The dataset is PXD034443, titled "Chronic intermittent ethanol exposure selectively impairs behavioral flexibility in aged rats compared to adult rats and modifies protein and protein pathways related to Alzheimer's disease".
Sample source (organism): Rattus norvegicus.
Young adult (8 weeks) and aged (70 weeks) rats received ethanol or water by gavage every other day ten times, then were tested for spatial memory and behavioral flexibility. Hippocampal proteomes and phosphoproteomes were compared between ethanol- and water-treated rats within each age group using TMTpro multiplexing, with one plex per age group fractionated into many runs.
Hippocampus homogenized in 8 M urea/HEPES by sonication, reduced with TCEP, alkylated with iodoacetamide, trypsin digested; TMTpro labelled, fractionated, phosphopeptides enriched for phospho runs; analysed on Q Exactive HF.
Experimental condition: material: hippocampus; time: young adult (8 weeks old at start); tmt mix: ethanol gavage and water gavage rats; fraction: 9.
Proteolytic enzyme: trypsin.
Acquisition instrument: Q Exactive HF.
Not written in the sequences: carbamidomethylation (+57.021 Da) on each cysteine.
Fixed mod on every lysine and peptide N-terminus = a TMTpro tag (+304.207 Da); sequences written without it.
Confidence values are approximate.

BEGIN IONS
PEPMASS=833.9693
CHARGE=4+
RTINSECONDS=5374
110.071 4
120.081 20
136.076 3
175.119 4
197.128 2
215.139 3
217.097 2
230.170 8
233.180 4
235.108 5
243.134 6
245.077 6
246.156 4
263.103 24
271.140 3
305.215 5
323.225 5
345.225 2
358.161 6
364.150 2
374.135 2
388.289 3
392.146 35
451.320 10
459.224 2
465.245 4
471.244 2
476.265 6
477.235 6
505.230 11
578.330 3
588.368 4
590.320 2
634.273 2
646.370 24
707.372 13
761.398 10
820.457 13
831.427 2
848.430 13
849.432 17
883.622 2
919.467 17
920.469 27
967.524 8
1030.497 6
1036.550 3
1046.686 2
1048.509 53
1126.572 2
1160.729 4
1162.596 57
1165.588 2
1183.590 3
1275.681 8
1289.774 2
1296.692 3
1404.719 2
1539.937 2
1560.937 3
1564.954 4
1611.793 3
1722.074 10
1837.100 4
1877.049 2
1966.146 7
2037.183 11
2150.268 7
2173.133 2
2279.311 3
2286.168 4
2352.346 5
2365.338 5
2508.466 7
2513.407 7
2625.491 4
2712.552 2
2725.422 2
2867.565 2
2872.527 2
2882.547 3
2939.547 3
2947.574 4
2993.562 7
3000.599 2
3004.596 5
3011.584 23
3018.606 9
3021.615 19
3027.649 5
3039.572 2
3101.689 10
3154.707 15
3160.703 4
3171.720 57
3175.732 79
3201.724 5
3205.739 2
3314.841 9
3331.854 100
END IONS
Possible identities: {"CLELFSELAEDKENYKK": "99%"}
Mods: only the fixed ones; Chemical formula: C125[13C]28H246N26[15N]8O44S; Theoretical neutral mass: 3331.8480 Da; Precursor mass error: +0.0 ppm; From protein: Heat shock protein HSP 90-beta (Hsp90ab1, P34058); Residues: 412-428; Protein's organism: Rattus norvegicus; Measured neutral mass: 3331.848 Da
Interpreted peaks:
y1	451.320
y2	883.622
y3	1046.686
y4	1160.729
y5	1289.774
y6	1722.074
y7	1837.100
y8	1966.146
y9	2037.183
y10	2150.268
y11	2279.311
y13	2513.407
b1	465.245
b2	578.330
b3	707.372
b4	820.457
b5	967.524
b7	1183.590
b8	1296.692
b11	1611.793
b13	2173.133
b16	2882.547
b6-18	1036.550
b7-18	1165.588
imm F	120.081
imm Y	136.076
cleaved tag	305.215